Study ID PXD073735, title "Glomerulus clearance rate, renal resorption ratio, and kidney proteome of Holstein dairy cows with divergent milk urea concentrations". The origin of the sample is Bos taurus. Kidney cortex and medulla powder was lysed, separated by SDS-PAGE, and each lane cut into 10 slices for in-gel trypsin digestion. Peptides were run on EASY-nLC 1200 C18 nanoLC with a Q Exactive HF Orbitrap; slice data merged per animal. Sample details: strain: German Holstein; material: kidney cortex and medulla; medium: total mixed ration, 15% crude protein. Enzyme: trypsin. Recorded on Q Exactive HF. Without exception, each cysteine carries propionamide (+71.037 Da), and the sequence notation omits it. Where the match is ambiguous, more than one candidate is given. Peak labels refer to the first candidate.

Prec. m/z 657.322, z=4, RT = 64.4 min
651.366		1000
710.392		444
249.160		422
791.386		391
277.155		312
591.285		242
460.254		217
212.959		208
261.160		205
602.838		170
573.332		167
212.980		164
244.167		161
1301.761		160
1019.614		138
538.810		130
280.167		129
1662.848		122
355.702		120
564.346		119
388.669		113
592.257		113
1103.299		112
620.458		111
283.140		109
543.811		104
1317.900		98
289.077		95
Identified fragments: 460.254 is y4, 573.332 is y5 +L, 710.392 is y6 +H, 355.702 is y6(2+), 1019.614 is y9 +PLV, 538.810 is y10(2+) +G, 602.838 is y12(2+) +GA, 651.366 is y13(2+) +P, 277.155 is b2 +IY, 592.257 is b5 +AED, 249.160 is a2, 283.140 is internal-PGAG
Leading candidate: IYAEDPNNNFM(ox)PGAGPLVHLSTPR (confidence 0.90)
Modified residues: oxidation on M11; Formula: C116H176N32O36S; Protein match: Methylcrotonoyl-CoA carboxylase subunit alpha, mitochondrial (MCCC1, E1BGC1); Taxon: Bos taurus; Measured neutral mass: 2625.259 Da; Residues the ladder does not order: I1-Y2, A3-D5, P6-M11, G13-A14, P16-V18, S21-R24